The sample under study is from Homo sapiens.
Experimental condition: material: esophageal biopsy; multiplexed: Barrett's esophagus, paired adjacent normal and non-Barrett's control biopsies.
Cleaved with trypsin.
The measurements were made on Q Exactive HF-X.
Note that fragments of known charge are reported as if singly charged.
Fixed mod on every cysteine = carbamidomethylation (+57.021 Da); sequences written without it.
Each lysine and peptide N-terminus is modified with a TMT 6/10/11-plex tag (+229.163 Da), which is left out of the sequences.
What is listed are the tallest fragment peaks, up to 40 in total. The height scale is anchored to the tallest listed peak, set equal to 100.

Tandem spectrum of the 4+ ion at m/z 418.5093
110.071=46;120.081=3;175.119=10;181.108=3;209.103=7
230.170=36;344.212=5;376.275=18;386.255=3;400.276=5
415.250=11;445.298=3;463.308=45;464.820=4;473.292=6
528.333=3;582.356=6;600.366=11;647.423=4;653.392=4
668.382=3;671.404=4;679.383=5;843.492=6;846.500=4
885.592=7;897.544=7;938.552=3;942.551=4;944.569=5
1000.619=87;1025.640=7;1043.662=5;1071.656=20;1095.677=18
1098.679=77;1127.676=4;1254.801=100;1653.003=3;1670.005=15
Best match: NALKDAHSK
Estimated confidence: 99%
PTMs: only the fixed ones
Chemical formula: C65[13C]12H130N17[15N]3O20
Calculated mass: 1670.0084 Da
Cleavages seen: 8 of 8
From protein: Keratin, type II cytoskeletal 4 (KRT4, P19013)
Position in protein: 392-400
Precursor neutral mass: 1670.008 Da
Order not shown by the fragments: none
Peak assignments: 110.071 -> immonium H, 181.108 -> int(AH-CO), 209.103 -> int(AH), 230.170 -> cleaved tag, 344.212 -> b1, 376.275 -> y1, 415.250 -> b2, 445.298 -> y2-H2O, 463.308 -> y2, 473.292 -> int(KD), 528.333 -> b3, 582.356 -> y3-H2O, 600.366 -> y3, 653.392 -> y4-H2O, 671.404 -> y4, 885.592 -> b4, 1000.619 -> b5, 1043.662 -> a6, 1071.656 -> b6